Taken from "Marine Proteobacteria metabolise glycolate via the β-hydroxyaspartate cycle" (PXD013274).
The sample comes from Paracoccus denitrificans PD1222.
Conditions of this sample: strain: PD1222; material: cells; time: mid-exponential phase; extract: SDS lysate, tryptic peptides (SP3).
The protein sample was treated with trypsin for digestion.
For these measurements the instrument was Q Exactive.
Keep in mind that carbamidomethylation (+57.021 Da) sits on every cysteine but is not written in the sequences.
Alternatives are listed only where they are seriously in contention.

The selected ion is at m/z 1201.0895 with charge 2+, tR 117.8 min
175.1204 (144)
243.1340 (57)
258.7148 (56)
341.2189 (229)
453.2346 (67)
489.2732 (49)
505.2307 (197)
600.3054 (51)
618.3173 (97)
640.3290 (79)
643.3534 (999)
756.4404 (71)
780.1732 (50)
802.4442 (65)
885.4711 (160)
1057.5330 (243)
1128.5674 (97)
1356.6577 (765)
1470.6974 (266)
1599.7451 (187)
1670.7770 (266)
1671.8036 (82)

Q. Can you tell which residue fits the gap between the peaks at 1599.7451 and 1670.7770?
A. A residue mass of 71.0371, that of alanine (A), matches the observed gap of 71.0319.

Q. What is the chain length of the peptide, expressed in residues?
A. The peptide has 23 residues.

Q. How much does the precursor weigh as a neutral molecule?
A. 2400.164 Da, where the mass equals 2 times (m/z − 1.00728).

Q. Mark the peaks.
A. 643.3534 is y7; 1356.6577 is y14; 1670.7770 is y17; 1470.6974 is y15; 1057.5330 is y11; 1599.7451 is y16; 885.4711 is y9; 175.1204 is y1; 1128.5674 is y12; 618.3173 is b5; 756.4404 is y8; 453.2346 is b4-H2O; 802.4442 is b7; 243.1340 is b2; 600.3054 is b5-H2O; 489.2732 is y5

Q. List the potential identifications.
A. ELIDFLAENPMAGDEIPGTGGVR - 99%

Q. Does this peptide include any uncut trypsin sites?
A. No missed sites.